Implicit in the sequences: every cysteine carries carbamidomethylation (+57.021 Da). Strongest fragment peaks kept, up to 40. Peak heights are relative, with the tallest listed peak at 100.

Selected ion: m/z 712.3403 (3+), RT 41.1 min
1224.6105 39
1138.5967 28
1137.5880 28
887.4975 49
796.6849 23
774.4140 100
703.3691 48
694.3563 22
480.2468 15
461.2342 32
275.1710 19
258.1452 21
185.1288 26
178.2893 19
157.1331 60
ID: ALSSM[+15.9949]GANYSSYLAK[+114.0429]ADQK
Conf.: 0.99
Modified residues: oxidation on M5 and a diglycine remnant of ubiquitin on K15
Calculated monoisotopic mass: 2134.0001 Da
Intensity explained: 89%
Bonds covered: 9 of 18
Residues whose order the peaks leave open: A1-L2, S3-N8, S11-Y12, A16-D17, Q18-K19
Labelled peaks: y6 (774.41), a2 (157.13), y7 (887.50), y5 (703.37), y10 (1224.61), y4 (461.23), y9 isotope (1138.60), y9 (1137.59), b2 (185.13), y11++ (694.36), y2-NH3 (258.15), y2 (275.17)

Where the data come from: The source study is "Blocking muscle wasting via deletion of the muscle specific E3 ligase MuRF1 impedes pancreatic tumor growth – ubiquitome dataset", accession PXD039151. Sample origin: Mus musculus. Experimental condition: material: tibialis anterior muscle (pooled); extract: diGly (K-ε-GG) ubiquitin remnant peptide enrichment. Protease used: trypsin. Precursors were fragmented using HCD; instrument: Orbitrap Fusion Lumos.